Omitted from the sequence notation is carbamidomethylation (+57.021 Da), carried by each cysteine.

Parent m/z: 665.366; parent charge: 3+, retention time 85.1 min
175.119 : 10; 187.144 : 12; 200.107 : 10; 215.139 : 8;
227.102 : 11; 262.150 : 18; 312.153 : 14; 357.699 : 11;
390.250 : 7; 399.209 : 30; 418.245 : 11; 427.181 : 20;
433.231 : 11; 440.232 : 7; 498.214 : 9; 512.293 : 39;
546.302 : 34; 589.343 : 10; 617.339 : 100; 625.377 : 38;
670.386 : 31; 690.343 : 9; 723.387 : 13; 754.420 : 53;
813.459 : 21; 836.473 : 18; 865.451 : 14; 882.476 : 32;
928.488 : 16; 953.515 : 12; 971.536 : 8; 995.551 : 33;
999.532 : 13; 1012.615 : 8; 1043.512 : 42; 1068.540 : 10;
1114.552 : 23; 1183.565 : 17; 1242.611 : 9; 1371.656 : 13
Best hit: not identified

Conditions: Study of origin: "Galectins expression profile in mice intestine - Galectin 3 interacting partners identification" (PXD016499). Sampled organism(s): Mus musculus. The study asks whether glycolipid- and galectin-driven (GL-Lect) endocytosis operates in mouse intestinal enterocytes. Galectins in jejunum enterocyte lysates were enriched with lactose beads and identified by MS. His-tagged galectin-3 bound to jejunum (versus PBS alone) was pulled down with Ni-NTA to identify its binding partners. Sample conditions: strain: C57BL/6; material: jejunum enterocytes. enzyme=trypsin. The data were collected using HCD fragmentation.